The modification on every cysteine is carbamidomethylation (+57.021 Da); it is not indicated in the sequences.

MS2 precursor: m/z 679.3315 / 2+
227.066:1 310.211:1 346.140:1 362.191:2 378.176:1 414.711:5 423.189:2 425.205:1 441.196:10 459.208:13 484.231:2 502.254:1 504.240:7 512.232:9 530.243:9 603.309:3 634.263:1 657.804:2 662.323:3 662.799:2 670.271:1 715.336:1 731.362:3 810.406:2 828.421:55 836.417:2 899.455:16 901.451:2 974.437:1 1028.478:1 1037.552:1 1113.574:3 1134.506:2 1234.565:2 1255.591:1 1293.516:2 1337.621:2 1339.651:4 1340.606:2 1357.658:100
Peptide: EDK[hydroxyisobutyryl]APQVDVDR
Assignment confidence: 90%
Modified residues: hydroxyisobutyrylation on K3 | Elemental formula: C56H92N16O23 | Monoisotopic mass: 1356.6521 Da | Mass error: -2.7 ppm | Share of listed intensity explained: 85% | Bonds covered: 6 of 10 | Neutral mass: 1356.648 Da
Assigned peaks: 504.24 -> y4, 603.31 -> y5 +V, 731.36 -> y6 +Q, 828.42 -> y7 +P, 414.71 -> y7²⁺, 899.46 -> y8 +A, 1113.57 -> y9 +K[hydroxyisobutyryl], 459.21 -> b3 +EDK[hydroxyisobutyryl], 530.24 -> b4 +A, 378.18 -> b6²⁺ +PQ, 810.41 -> y7-H2O, 227.07 -> b2-H2O, 441.20 -> b3-H2O, 512.23 -> b4-H2O, 836.42 -> b7-H2O, 1357.66 -> prec

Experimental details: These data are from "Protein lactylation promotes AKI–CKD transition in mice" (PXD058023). In terms of species, the sample is from Mus musculus. Experimental condition: material: kidney. The peptides result from digestion with trypsin. Mass spectrometer: timsTOF Pro. Note that fragments of known charge are reported as if singly charged.